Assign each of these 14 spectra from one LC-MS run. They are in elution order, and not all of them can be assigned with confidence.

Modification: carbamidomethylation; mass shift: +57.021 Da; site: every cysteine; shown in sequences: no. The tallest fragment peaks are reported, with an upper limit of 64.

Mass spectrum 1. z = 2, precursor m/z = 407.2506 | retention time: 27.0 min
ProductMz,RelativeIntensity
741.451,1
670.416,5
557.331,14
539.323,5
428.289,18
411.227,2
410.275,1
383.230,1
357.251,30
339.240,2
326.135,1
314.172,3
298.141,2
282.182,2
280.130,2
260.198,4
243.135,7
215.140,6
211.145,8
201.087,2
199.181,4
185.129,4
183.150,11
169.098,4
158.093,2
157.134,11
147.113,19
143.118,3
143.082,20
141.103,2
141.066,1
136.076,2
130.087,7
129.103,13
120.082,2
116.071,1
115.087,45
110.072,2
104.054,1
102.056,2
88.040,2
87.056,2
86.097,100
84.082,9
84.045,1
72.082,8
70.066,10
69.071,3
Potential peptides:
1) AAIEAPIK as its M+1 isotope, 0.99
Mods: none
Elemental formula: C37H65N9O11
Calculated monoisotopic mass: 811.4804 Da
Peaks accounted for:
70.066 → imm. P
84.045 → imm. E-H2O
84.082 → imm. K-NH3
86.097 → imm. L/I
102.056 → imm. E
115.087 → a2+
129.103 → y1-H2O+
130.087 → y1-NH3+
141.103 → int AP-CO
143.082 → b2+
147.113 → y1+
157.134 → int AI-CO
169.098 → int AP
183.150 → int PI-CO
185.129 → int AI
201.087 → int EA
211.145 → int PI
215.140 → int IE-CO
243.135 → int IE
260.198 → y2+
280.130 → int EAP-H2O
282.182 → int API
298.141 → int EAP
314.172 → int AIE
339.240 → y3-H2O+
357.251 → y3+
410.275 → y4-H2O+
411.227 → int IEAP
428.289 → y4+
539.323 → y5-H2O+
557.331 → y5+
670.416 → y6+
741.451 → y7+

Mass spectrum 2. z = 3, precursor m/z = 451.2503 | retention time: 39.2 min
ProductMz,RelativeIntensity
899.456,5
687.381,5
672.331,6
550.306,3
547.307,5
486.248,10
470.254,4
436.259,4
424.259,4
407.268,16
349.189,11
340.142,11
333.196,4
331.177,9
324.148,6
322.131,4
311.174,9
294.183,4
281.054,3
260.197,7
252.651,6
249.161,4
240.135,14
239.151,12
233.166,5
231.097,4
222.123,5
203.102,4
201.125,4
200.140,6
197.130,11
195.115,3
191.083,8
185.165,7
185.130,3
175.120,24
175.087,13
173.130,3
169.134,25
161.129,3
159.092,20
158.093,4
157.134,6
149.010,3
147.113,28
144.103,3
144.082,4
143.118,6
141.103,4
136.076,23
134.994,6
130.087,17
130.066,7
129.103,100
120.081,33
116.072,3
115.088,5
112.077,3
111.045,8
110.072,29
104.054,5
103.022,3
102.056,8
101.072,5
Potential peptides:
1) QKPVNLWHW(ox)K, 0.75
2) another sequence or form, 0.25
Peaks accounted for:
101.072 → a1+
110.072 → imm. H
129.103 → y1-H2O+
130.087 → y1-NH3+
147.113 → y1+
159.092 → imm. W
239.151 → b2-H2O+
240.135 → b2-NH3+
311.174 → int PVN
331.177 → y2-H2O+
349.189 → y2+
424.259 → int PVNL
436.259 → b4-NH3+
486.248 → y3+
550.306 → b5-NH3+
672.331 → y4+
899.456 → y6+

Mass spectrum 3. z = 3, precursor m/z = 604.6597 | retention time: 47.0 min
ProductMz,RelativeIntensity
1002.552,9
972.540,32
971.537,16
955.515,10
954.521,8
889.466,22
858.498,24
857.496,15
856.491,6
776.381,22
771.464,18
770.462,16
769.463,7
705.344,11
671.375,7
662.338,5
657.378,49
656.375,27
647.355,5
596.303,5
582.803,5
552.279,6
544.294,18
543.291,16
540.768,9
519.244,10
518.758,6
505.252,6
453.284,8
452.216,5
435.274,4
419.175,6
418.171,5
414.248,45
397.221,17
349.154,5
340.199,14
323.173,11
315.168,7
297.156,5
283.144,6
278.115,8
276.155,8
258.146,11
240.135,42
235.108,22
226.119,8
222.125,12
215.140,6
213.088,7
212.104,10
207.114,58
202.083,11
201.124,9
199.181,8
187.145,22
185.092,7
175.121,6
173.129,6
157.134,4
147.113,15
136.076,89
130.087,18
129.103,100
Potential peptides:
1) EKPDPNKIIASVNEEK as its M+1 isotope, 0.99
Mods: none
Elemental formula: C78H131N21O28
Calculated monoisotopic mass: 1809.9472 Da
Peaks accounted for:
129.103 → y1-H2O+
130.087 → y1-NH3+
147.113 → y1+
240.135 → b2-H2O+
258.146 → b2+
276.155 → y2+
452.216 → b4-H2O+
519.244 → y4+
671.375 → y12++
705.344 → y6+
776.381 → y7+
889.466 → y8+
1002.552 → y9+

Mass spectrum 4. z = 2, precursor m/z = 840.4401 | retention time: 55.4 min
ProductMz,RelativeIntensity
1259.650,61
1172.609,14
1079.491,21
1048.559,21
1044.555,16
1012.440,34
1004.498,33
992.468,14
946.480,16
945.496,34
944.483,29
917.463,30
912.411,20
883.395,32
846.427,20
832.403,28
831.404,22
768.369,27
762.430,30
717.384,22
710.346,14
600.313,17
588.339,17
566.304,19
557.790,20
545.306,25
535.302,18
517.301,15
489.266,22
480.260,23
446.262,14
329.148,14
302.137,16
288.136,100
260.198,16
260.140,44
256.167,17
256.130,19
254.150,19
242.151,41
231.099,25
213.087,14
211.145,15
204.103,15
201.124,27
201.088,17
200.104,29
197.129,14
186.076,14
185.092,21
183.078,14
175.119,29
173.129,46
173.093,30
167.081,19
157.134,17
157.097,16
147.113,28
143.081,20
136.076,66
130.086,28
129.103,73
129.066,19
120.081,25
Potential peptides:
1) LQGHVNINTATEAQLA, 0.45
2) another sequence or form, 0.55
Peaks accounted for:
242.151 → b2+
480.260 → b9-H2O++
489.266 → b9++
535.302 → b5+
566.304 → b11-H2O++
762.430 → b7+
1048.559 → b10+

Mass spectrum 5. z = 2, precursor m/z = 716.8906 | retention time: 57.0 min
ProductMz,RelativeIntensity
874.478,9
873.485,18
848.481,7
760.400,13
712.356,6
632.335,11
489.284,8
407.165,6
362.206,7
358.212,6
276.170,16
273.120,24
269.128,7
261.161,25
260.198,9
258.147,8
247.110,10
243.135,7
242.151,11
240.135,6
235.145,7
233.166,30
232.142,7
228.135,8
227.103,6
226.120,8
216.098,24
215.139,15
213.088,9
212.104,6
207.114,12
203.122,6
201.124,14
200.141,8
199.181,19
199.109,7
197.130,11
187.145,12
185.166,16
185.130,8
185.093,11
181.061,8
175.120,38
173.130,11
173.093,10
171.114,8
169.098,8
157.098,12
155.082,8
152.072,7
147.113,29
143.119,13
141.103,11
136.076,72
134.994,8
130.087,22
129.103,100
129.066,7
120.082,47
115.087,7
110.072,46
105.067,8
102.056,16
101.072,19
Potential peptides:
1) SQGLGQALSNIGSAK as its M+2 isotope, 0.35
2) another sequence or form, 0.65
Peaks accounted for:
101.072 → imm. Q
129.103 → y1-H2O+
130.087 → y1-NH3+
147.113 → y1+
200.141 → y2-H2O+
201.124 → y2-NH3+
216.098 → b2+
273.120 → b3+
362.206 → y4+

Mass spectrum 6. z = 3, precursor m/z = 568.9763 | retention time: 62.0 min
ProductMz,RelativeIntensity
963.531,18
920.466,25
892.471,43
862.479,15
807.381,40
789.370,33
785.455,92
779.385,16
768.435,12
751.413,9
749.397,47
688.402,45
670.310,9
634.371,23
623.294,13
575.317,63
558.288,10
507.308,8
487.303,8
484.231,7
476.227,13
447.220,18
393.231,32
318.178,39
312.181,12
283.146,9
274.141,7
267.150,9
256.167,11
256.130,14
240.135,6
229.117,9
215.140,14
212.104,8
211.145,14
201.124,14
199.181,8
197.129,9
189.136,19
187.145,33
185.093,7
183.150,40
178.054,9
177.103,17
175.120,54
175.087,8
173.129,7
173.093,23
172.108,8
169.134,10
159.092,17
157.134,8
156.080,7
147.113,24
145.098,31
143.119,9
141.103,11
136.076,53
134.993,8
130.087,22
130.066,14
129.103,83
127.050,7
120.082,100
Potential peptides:
1) GFDRFPSLPLKEE(me)R, 0.50
2) GFDRFPSLPLKEER(me), 0.35
3) another sequence or form, 0.15
Positional isomers that this scan does not fully resolve.
Peaks accounted for (first sequence):
120.082 → imm. F
173.129 → int SL-CO
175.120 → y1+
177.103 → a2+
183.150 → int LP-CO
185.093 → int PS
201.124 → int SL
211.145 → int LP
318.178 → y2+
393.231 → y6++
447.220 → y3+
476.227 → b4+
558.288 → y4-NH3+
575.317 → y4+
623.294 → b5+
688.402 → y5+
768.435 → y6-NH3+
779.385 → a7+
785.455 → y6+
789.370 → b7-H2O+
807.381 → b7+
892.471 → a8+
920.466 → b8+

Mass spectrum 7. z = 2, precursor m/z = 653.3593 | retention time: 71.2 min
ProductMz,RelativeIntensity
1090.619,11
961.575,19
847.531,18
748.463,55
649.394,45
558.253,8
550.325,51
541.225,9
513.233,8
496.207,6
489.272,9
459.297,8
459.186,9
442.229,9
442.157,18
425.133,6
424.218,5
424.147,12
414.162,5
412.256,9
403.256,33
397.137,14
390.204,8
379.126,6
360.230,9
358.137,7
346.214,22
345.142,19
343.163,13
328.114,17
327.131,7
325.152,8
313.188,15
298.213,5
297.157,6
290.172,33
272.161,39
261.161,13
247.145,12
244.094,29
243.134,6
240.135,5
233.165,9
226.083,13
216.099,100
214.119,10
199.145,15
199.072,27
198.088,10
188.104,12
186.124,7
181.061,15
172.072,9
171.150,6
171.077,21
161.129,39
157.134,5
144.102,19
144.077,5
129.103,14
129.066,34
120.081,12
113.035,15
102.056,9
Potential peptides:
1) TNENVVVFLEK(me), 0.55
2) TNENVVVFLE(me)K, 0.35
Positional isomers that this scan does not fully resolve.
Peaks accounted for (first sequence):
102.056 → imm. E
120.081 → imm. F
144.102 → y1-NH3+
161.129 → y1+
171.150 → int VV-CO
186.124 → int NV-CO
188.104 → a2+
198.088 → b2-H2O+
199.072 → b2-NH3+
199.145 → int VV
214.119 → int NV
216.099 → b2+
226.083 → int NE-H2O
233.165 → int FL-CO
243.134 → int LE
244.094 → int NE
247.145 → int VF
261.161 → int FL
272.161 → y2-H2O+
290.172 → y2+
298.213 → int VVV
313.188 → int NVV
325.152 → int ENV-H2O
327.131 → b3-H2O+
328.114 → b3-NH3+
343.163 → int ENV
345.142 → b3+
346.214 → int VVF
358.137 → int NEN
360.230 → int VFL
390.204 → int FLE
403.256 → y3+
412.256 → int NVVV
442.157 → b4-NH3+
442.229 → int ENVV
459.186 → b4+
459.297 → int VVFL
489.272 → int VFLE
541.225 → b5-NH3+
550.325 → y4+
558.253 → b5+
649.394 → y5+
748.463 → y6+
847.531 → y7+
961.575 → y8+
1090.619 → y9+

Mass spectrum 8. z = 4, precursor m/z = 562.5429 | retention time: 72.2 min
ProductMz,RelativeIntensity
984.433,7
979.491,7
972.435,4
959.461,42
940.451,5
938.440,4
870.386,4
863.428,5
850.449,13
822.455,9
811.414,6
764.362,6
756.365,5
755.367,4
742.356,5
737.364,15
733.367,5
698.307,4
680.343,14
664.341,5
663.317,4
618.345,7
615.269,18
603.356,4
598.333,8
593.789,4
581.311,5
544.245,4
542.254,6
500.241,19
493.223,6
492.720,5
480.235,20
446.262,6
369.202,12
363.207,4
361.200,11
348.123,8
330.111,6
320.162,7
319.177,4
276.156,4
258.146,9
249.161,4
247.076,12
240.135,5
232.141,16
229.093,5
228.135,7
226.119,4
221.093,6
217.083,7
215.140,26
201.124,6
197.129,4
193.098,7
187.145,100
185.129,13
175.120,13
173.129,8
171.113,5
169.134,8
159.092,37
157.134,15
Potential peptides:
1) KNINQWAVGYIPEDKEWR as its M+1 isotope, 0.90
Mods: none
Elemental formula: C103H152N28O29
Calculated monoisotopic mass: 2245.1280 Da
Peaks accounted for:
159.092 → imm. W
175.120 → y1+
226.119 → b2-NH3+
228.135 → int AVG
320.162 → int VGY
361.200 → y2+
480.235 → y7++
581.311 → b5-NH3+
598.333 → b5+
733.367 → y5+
959.461 → y7+

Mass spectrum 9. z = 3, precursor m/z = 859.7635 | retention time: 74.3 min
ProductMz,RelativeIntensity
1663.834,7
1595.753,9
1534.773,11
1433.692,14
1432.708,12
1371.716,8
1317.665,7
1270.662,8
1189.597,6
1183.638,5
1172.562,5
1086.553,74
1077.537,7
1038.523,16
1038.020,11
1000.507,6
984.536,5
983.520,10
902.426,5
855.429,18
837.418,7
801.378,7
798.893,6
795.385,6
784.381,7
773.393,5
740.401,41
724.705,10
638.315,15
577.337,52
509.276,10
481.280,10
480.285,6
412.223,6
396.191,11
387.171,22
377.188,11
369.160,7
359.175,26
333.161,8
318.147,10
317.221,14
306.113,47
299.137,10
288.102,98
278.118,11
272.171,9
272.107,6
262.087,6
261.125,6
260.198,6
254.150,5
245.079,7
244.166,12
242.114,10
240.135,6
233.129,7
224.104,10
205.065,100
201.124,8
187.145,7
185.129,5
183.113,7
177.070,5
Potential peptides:
1) M(ox)GTVPPSNLEYTSSLKDYPYGIK as its M+1 isotope, 0.99
Mods: oxidation on M1
Elemental formula: C116H178N26O38S
Calculated monoisotopic mass: 2575.2516 Da
Peaks accounted for:
177.070 → a2+
183.113 → int TV-H2O
201.124 → int TV
205.065 → b2+
233.129 → int YP-CO
242.114 → b3-CH4SO+
260.198 → y2+
261.125 → int YP
278.118 → a3+
288.102 → b3-H2O+
299.137 → int PSN
306.113 → b3+
317.221 → y3+
318.147 → int PYG
387.171 → b4-H2O+
396.191 → int PPSN
412.223 → int PSNL
480.285 → y4+
509.276 → int PPSNL
577.337 → y5+
638.315 → int PPSNLE
740.401 → y6+
837.418 → y7-H2O+
855.429 → y7+
983.520 → y8+
1038.020 → y18++
1038.523 → y18++ iso1
1077.537 → y19-H2O++
1086.553 → y19++
1183.638 → y10+
1270.662 → y11+
1371.716 → y12+
1534.773 → y13+
1663.834 → y14+

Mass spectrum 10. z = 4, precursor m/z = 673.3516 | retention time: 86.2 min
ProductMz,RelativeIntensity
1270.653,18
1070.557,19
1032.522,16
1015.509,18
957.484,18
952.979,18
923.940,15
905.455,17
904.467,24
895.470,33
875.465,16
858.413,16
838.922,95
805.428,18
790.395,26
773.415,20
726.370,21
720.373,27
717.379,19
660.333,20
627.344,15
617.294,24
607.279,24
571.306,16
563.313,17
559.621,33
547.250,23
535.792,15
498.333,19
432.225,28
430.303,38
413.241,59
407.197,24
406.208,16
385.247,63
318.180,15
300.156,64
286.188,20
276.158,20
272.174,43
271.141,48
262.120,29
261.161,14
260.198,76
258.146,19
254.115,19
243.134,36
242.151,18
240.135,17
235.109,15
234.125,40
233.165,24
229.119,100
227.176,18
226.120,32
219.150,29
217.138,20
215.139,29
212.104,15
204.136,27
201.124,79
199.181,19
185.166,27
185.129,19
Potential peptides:
1) NGVNFAGPAPRPLDHLQMILDNNGK as its M+2 isotope, 0.85
2) another sequence or form, 0.15
Mods: none
Elemental formula: C117H186N36O35S
Calculated monoisotopic mass: 2687.3602 Da
Peaks accounted for:
204.136 → y2+
254.115 → b3-NH3+
271.141 → b3+
318.180 → y3+
432.225 → y4+
547.250 → y5+
660.333 → y6+
773.415 → y7+
904.467 → y8+
1015.509 → y9-NH3+
1032.522 → y9+
1070.557 → y20-NH3++

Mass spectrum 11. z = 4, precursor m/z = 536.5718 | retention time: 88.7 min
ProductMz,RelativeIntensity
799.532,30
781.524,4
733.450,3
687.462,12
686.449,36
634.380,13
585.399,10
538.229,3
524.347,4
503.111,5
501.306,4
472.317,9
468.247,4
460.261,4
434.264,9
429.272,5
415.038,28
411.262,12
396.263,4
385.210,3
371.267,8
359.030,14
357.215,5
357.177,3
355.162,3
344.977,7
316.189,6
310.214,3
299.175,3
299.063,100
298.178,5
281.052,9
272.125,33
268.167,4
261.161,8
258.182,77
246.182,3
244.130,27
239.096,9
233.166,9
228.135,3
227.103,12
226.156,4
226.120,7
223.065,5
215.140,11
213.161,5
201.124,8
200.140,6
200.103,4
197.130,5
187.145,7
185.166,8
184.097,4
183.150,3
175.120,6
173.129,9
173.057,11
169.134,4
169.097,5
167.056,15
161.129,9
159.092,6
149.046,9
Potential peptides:
1) IFAQVVEQVKPAVVSITSVK as its M+1 isotope, 0.65
2) another sequence or form, 0.35
Peaks accounted for:
233.166 → a2+
246.182 → y2+
261.161 → b2+
316.189 → y3-NH3+
434.264 → y4+
460.261 → b4+
634.380 → y6+
733.450 → y7+

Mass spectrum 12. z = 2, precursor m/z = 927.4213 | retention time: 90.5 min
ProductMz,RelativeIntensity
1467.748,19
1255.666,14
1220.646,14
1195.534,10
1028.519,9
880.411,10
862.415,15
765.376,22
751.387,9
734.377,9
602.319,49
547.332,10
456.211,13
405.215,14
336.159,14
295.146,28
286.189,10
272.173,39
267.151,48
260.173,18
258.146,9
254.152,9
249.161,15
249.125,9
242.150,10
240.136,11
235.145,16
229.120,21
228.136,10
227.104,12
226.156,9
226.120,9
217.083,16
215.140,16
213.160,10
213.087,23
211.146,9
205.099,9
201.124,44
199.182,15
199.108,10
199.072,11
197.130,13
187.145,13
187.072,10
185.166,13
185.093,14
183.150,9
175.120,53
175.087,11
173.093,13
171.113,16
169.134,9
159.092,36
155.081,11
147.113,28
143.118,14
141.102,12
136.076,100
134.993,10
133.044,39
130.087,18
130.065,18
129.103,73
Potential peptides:
1) FFFTDSVEYDPAATDK as its M+1 isotope, 0.60
2) another sequence or form, 0.40
Peaks accounted for:
129.103 → y1-H2O+
130.087 → y1-NH3+
136.076 → imm. Y
147.113 → y1+
240.136 → int PAA
267.151 → a2+
295.146 → b2+
456.211 → int PAATD
602.319 → y6+
880.411 → y8+
1195.534 → y11+

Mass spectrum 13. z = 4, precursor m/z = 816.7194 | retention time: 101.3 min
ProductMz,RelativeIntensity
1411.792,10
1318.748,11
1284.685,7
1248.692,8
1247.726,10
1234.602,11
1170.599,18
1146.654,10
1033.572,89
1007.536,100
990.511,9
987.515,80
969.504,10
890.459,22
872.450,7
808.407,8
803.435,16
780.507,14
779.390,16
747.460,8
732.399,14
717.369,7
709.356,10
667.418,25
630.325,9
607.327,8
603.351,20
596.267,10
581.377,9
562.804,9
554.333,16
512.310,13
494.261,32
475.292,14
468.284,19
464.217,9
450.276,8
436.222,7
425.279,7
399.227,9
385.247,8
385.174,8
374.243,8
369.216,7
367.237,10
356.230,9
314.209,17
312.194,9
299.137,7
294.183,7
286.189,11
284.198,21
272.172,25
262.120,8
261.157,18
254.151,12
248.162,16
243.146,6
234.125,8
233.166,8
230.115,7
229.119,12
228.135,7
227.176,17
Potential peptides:
1) IIGIDLGTSNSAAAVLIGGKPTIIPSAEGATIGGK as its M+1 isotope, 0.90
Mods: none
Elemental formula: C144H248N38O47
Calculated monoisotopic mass: 3261.8184 Da
Peaks accounted for:
227.176 → b2+
228.135 → int IGG
230.115 → int SAA
243.146 → y3-H2O+
261.157 → y3+
284.198 → b3+
294.183 → int PTI-H2O
312.194 → int PTI
356.230 → y4-H2O+
369.216 → int IPSA
374.243 → y4+
385.174 → int PSAE
399.227 → int IGID
425.279 → int PTII
475.292 → y5+
494.261 → y11++
512.310 → b5+
603.351 → y7+
732.399 → y8+
803.435 → y9+
872.450 → y10-H2O+
890.459 → y10+
969.504 → y11-H2O+
987.515 → y11+
1284.685 → b14+
1411.792 → y15+

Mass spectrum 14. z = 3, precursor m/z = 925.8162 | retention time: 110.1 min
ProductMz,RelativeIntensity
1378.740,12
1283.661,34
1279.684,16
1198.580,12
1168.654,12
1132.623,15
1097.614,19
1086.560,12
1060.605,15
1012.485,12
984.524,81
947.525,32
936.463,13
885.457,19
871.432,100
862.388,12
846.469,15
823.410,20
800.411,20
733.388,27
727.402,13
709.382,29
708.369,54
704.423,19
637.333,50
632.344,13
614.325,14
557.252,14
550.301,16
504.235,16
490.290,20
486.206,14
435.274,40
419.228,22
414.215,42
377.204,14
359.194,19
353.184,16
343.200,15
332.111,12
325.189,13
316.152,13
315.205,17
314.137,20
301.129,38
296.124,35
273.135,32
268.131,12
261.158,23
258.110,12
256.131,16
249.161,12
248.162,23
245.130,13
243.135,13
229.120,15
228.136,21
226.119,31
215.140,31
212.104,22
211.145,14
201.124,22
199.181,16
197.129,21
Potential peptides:
1) ATGLSTTISN(deam)GVTSSIDAIIYASDFLR as its M+1 isotope, 0.75
2) ATGLSTTISNGVTSSIDAIIYASDFLR as its M+2 isotope, 0.15
The 1 Da shift has two readings: isotope or deamidation.
Peaks accounted for (first sequence):
212.104 → b3-H2O+
315.205 → a4+
316.152 → int ISN(deam)
325.189 → b4-H2O+
343.200 → b4+
359.194 → int TGLS
435.274 → y3+
550.301 → y4+
614.325 → b7-H2O+
637.333 → y5+
708.369 → y6+
727.402 → b8-H2O+
733.388 → y13-H2O++
871.432 → y7+
984.524 → y8+
1097.614 → y9+
1168.654 → y10+
1283.661 → y11+
1378.740 → y12-H2O+

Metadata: Species listed for the study: Candidatus Kuenenia stuttgartensis and Candidatus Brocadia sapporoensis. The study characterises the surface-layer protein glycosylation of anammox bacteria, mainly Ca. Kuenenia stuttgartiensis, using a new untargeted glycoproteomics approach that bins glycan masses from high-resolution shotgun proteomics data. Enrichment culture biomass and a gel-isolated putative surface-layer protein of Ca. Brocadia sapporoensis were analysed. Recorded for this sample: material: enrichment culture biomass. Proteins were subjected to digestion with trypsin. The peptide ions were fragmented by HCD; the mass spectrometer was Q Exactive.